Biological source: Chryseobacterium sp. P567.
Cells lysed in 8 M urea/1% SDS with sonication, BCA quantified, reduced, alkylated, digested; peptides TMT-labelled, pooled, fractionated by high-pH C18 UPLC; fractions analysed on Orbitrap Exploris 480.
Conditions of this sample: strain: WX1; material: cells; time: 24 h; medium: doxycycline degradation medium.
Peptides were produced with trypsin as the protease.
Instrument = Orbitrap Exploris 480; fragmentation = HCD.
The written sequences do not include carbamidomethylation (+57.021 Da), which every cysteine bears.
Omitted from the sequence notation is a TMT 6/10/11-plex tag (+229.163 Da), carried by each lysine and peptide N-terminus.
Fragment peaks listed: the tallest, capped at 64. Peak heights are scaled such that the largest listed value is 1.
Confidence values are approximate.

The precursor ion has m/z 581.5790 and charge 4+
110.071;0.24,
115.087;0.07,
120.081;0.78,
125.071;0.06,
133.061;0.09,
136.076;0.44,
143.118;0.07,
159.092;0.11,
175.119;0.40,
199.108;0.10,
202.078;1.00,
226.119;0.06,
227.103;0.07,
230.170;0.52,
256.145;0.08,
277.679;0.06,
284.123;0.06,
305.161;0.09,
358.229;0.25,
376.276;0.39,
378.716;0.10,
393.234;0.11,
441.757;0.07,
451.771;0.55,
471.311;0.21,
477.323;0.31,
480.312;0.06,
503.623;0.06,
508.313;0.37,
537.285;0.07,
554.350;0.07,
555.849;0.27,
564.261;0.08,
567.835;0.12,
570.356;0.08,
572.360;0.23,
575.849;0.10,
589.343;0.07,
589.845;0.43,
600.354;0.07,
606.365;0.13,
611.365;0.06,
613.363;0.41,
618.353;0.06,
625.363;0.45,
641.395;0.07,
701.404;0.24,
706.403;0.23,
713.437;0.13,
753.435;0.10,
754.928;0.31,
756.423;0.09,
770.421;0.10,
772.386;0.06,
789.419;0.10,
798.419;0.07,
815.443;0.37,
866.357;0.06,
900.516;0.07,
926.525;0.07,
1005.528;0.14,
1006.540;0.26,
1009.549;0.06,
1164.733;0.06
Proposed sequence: QLTENPWDKFETK
ID confidence: 99%
Other possibilities: none in contention
Chemical formula: C98[13C]12H170N21[15N]3O30
Monoisotopic mass: 2322.2828 Da
Precursor error: +1.7 ppm
Intensity explained: 43%
Cleavages seen: 12 of 12
Order not fixed by the main ion series: none
Peaks accounted for: 120.08 = imm F, 159.09 = imm W, 230.17 = tag ion, 358.23 = b1, 376.28 = y1, 471.31 = b2, 477.32 = y2, 503.62 = y8^3, 554.35 = b3-H2O, 555.85 = y5^2, 572.36 = b3, 589.34 = y3-NH3, 606.37 = y3, 613.36 = y6^2, 701.40 = b4, 706.40 = y7^2, 753.44 = y4, 754.93 = y8^2, 756.42 = int. PWDK, 798.42 = b5-NH3, 815.44 = b5